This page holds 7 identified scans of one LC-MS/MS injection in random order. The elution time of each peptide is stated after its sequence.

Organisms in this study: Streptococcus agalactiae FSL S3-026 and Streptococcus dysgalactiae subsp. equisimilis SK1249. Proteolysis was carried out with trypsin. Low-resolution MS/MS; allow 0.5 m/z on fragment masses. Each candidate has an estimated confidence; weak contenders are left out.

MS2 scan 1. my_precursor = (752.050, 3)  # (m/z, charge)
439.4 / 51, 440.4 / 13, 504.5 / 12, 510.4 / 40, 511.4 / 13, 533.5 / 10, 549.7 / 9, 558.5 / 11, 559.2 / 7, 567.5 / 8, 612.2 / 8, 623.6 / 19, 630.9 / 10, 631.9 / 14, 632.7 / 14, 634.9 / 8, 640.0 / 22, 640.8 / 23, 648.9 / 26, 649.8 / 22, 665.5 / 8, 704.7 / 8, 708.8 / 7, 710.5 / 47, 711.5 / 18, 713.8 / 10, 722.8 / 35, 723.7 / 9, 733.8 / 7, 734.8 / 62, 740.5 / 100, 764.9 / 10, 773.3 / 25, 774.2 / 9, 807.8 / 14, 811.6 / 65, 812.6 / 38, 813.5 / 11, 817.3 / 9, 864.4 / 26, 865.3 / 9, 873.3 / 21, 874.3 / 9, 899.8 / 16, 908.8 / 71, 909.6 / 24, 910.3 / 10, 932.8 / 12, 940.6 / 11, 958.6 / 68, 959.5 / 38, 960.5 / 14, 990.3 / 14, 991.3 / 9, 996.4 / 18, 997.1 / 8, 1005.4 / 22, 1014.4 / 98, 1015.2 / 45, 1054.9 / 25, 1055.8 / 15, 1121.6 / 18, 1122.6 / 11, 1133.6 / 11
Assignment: VQYLKPDTSTYFTSLAYEK
Reliability: 99%
Runners-up: none found
Identified fragments: 439.4 = y3 | 440.4 = y3 13C | 504.5 = b4 | 510.4 = y4 | 511.4 = y4 13C | 559.2 = b10-NH3++ | 567.5 = b10++ | 612.2 = y10++ | 623.6 = y5 | 648.9 = b11++ | 710.5 = y6 | 722.8 = b12++ | 773.3 = b13++ | 811.6 = y7 | 812.6 = y7 13C | 873.3 = b15++ | 908.8 = b16++ | 932.8 = y16++ | 940.6 = y8-H2O | 958.6 = y8 | 959.5 = y8 13C | 990.3 = b17++ | 1014.4 = y17++ | 1054.9 = b18++ | 1121.6 = y9 | 1122.6 = y9 13C
Eluted at 59.7 min

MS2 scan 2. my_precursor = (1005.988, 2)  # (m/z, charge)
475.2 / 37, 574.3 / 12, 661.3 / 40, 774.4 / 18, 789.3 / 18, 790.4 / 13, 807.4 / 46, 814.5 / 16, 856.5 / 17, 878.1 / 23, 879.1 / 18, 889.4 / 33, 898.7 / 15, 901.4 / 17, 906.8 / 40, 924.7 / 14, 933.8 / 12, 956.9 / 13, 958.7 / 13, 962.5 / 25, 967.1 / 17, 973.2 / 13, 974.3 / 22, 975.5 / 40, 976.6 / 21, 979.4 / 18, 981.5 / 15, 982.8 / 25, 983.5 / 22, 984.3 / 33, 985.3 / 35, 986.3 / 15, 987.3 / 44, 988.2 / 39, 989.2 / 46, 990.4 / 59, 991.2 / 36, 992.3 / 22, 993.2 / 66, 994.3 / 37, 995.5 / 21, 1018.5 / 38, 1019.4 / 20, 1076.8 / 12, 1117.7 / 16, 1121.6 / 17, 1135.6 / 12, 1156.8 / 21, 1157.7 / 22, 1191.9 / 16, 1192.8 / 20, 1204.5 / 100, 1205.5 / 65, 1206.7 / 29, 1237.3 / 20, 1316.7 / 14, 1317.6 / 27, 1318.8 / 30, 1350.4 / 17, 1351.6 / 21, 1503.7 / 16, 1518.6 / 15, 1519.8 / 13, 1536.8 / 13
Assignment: TDSGFWISVEDLSVADNR
Reliability: 90%
Runners-up: none found
Identified fragments: 475.2 = y4 | 574.3 = y5 | 661.3 = y6 | 774.4 = y7 | 789.3 = b7-H2O | 807.4 = b7 | 889.4 = y8 | 975.5 = b9-H2O | 976.6 = b9-H2O 13C | 1018.5 = y9 | 1019.4 = y9 13C | 1117.7 = y10 | 1204.5 = y11 | 1205.5 = y11 13C | 1317.6 = y12 | 1503.7 = y13 | 1518.6 = b14-H2O | 1536.8 = b14
Eluted at 76.2 min

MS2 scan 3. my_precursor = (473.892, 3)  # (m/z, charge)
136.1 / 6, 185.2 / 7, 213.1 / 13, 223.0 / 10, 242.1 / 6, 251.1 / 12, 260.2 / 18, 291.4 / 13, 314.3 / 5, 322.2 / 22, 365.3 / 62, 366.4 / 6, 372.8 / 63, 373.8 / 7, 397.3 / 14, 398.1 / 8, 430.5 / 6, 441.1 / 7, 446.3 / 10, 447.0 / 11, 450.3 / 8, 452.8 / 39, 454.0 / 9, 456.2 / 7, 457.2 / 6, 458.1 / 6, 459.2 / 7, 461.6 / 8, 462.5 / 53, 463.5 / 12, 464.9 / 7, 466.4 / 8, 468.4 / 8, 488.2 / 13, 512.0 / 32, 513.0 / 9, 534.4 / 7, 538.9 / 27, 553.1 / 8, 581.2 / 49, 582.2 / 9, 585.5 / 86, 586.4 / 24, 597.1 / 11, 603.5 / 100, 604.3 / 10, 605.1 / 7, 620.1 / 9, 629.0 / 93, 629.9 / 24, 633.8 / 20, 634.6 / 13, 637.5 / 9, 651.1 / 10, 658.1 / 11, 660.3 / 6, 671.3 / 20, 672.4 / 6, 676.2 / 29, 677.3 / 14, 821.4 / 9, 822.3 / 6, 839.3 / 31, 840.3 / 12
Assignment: YSM[Oxidation]YDYLAHIK
Reliability: 99%
Runners-up: none found
Identified fragments: 251.1 = b2 | 260.2 = y2 | 291.4 = y5++ | 372.8 = y6++ | 397.3 = y3 | 430.5 = y7++ | 450.3 = y4-H2O | 468.4 = y4 | 512.0 = y8++ | 581.2 = b9++ | 585.5 = y9++ | 629.0 = y10++ | 637.5 = b10++ | 676.2 = b5 | 677.3 = b5 13C | 839.3 = b6 | 840.3 = b6 13C
Eluted at 49.2 min

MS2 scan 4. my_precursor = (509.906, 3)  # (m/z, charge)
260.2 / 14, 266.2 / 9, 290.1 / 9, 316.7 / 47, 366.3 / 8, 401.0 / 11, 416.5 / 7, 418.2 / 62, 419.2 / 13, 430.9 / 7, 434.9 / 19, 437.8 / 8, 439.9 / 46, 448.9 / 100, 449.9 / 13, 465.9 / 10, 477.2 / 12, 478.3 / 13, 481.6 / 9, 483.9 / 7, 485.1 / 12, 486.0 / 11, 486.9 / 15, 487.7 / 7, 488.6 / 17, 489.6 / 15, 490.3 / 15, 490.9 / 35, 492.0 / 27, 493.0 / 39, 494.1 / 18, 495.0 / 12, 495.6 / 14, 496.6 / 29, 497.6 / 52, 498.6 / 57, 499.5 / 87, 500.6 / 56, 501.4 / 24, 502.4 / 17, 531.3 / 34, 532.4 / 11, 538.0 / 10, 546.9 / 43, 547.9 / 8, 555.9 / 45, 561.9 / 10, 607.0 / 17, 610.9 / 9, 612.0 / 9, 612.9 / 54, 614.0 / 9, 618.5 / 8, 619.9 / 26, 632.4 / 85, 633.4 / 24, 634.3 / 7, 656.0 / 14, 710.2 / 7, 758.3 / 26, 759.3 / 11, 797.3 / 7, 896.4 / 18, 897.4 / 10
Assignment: AQHEEDSVTLQDR
Reliability: 99%
Runners-up: none found
Identified fragments: 290.1 = y2 | 316.7 = y5++ | 366.3 = y6++ | 418.2 = y3 | 419.2 = y3 13C | 439.9 = b8-H2O++ | 448.9 = b8++ | 499.5 = b9++ | 531.3 = y4 | 532.4 = y4 13C | 546.9 = b10-H2O++ | 555.9 = b10++ | 619.9 = b11++ | 632.4 = y5 | 633.4 = y5 13C | 710.2 = b6 | 797.3 = b7 | 896.4 = b8 | 897.4 = b8 13C
Eluted at 31.0 min

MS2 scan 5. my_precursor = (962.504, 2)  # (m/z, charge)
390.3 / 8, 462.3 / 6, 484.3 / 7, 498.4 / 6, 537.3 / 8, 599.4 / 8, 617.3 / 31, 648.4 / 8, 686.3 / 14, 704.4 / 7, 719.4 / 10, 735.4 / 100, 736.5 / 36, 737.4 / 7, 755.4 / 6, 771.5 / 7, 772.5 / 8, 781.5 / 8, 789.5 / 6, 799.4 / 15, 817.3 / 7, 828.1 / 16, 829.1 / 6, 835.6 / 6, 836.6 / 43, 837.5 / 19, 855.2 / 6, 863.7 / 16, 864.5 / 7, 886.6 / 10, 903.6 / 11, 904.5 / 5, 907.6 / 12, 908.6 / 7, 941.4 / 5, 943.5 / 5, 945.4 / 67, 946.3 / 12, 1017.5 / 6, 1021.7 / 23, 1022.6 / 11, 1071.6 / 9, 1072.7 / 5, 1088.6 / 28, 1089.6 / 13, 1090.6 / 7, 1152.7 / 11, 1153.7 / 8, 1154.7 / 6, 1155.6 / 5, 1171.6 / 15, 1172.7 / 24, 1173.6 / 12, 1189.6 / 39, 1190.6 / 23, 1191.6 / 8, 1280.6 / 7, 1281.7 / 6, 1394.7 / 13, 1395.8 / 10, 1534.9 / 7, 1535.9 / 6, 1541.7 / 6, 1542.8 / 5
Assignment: VVALFNQMNATPTFGSVK
Reliability: 99%
Runners-up: none found
Identified fragments: 390.3 = y4 | 537.3 = y5 | 735.4 = y7 | 736.5 = y7 13C | 755.4 = b7-NH3 | 771.5 = y14++ | 772.5 = b7 | 828.1 = y15++ | 836.6 = y8 | 837.5 = y8 13C | 863.7 = y16++ | 886.6 = b8-NH3 | 903.6 = b8 | 904.5 = b8 13C | 907.6 = y9 | 908.6 = y9 13C | 1017.5 = b9 | 1021.7 = y10 | 1022.6 = y10 13C | 1071.6 = b10-NH3 | 1072.7 = b10-NH3 13C | 1088.6 = b10 | 1089.6 = b10 13C | 1152.7 = y11 | 1153.7 = y11 13C | 1171.6 = b11-H2O | 1172.7 = b11-NH3 | 1173.6 = b11-NH3 13C | 1189.6 = b11 | 1190.6 = b11 13C | 1280.6 = y12 | 1281.7 = y12 13C | 1394.7 = y13 | 1395.8 = y13 13C | 1534.9 = b14 | 1535.9 = b14 13C | 1541.7 = y14 | 1542.8 = y14 13C
Eluted at 66.3 min

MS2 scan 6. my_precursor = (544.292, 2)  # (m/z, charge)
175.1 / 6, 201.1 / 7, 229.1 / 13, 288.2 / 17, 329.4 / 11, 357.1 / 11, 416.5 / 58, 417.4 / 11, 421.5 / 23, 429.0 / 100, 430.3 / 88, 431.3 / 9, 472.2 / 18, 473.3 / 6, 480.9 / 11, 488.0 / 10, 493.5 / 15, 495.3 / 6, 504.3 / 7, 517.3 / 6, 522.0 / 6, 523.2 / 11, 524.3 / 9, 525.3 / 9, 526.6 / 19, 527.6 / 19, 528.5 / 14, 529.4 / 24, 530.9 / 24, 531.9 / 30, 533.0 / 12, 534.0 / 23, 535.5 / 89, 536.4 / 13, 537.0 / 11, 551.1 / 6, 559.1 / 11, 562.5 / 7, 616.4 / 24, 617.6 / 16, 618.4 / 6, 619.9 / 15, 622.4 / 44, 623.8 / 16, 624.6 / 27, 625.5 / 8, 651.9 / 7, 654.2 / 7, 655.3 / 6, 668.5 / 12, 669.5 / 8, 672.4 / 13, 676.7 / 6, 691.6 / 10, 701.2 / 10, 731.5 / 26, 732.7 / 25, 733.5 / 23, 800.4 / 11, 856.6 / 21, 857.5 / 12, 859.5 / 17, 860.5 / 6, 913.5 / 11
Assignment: LDQDSIQLR
Reliability: 99%
Runners-up: none found
Identified fragments: 175.1 = y1 | 201.1 = a2 | 229.1 = b2 | 288.2 = y2 | 357.1 = b3 | 416.5 = y3 | 417.4 = y3 13C | 430.3 = y7++ | 472.2 = b4 | 473.3 = b4 13C | 488.0 = y8++ | 529.4 = y4 | 535.5 = p-H2O++ | 616.4 = y5 | 672.4 = b6 | 731.5 = y6 | 800.4 = b7 | 859.5 = y7 | 860.5 = y7 13C | 913.5 = b8
Eluted at 63.9 min

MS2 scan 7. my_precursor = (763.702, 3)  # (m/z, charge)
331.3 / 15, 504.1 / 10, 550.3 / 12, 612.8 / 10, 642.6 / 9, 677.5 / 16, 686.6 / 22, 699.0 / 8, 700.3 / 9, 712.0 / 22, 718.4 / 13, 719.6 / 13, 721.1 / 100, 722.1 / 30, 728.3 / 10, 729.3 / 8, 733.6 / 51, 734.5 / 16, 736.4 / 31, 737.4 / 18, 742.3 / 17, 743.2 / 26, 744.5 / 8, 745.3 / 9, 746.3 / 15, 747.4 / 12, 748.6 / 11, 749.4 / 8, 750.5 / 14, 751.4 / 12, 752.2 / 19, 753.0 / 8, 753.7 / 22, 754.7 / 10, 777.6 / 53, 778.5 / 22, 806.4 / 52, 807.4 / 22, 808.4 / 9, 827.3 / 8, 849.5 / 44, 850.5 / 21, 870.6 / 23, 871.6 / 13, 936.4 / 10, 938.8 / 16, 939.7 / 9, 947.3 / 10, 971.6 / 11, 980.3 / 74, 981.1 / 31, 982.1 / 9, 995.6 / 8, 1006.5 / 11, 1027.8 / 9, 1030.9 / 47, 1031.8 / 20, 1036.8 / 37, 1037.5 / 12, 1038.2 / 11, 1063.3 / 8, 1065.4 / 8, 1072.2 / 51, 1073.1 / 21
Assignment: YGDTLSVISEAM[Oxidation]SIDM[Oxidation]NVLAK
Reliability: 99%
Runners-up: none found
Identified fragments: 331.3 = y3 | 550.3 = b5 | 612.8 = y11++ | 642.6 = b12++ | 677.5 = y12++ | 718.4 = b7-H2O | 721.1 = y13++ | 733.6 = b14-H2O++ | 736.4 = b7 | 737.4 = b7 13C | 742.3 = b14++ | 777.6 = y14++ | 806.4 = y7 | 807.4 = y7 13C | 827.3 = y15++ | 849.5 = b8 | 850.5 = b8 13C | 870.6 = y16++ | 936.4 = b9 | 980.3 = b18++ | 1006.5 = y9 | 1036.8 = b19++ | 1072.2 = b20++
Eluted at 74.4 min